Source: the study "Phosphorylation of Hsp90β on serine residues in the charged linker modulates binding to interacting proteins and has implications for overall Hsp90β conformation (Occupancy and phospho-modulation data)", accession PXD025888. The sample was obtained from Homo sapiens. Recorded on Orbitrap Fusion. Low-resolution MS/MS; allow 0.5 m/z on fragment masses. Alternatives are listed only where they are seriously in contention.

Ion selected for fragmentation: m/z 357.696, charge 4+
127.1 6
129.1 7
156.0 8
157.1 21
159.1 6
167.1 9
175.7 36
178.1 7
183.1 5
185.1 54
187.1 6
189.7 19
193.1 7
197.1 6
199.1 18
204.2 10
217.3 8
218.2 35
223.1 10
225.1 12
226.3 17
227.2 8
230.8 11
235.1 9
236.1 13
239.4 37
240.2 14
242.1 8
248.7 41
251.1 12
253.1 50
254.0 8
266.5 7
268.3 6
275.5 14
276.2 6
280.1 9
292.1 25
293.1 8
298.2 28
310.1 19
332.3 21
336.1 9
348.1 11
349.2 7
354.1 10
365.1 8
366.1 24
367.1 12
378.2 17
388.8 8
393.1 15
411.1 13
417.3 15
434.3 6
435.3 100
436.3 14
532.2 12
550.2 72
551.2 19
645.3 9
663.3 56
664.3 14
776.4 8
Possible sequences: {"GDHTLGALLDHLR[Label:13C(6)15N(4)]": "secure"}
PTMs: a heavy SILAC label on R13
Chemical formula: C55[13C]6H100N16[15N]4O19
Calculated monoisotopic mass: 1426.7556 Da
Bond coverage: 8 of 12
Protein: Transferrin receptor protein 2 (TFR2, Q9UP52)
Position in protein: 737-749
Organism: Homo sapiens
Precursor neutral mass: 1426.755 Da
Order taken from the database: G1-H3, L5-A7
Peak annotations: 167.1 is y1-H2O, 185.1 is y1, 218.2 is y3^2+, 280.1 is y2-H2O, 292.1 is b3-H2O, 298.2 is y2, 310.1 is b3, 332.3 is y5^2+, 388.8 is y6^2+, 393.1 is b4-H2O, 411.1 is b4, 435.3 is y3, 436.3 is y3 13C, 532.2 is y4-H2O, 550.2 is y4, 551.2 is y4 13C, 645.3 is y5-H2O, 663.3 is y5, 664.3 is y5 13C, 776.4 is y6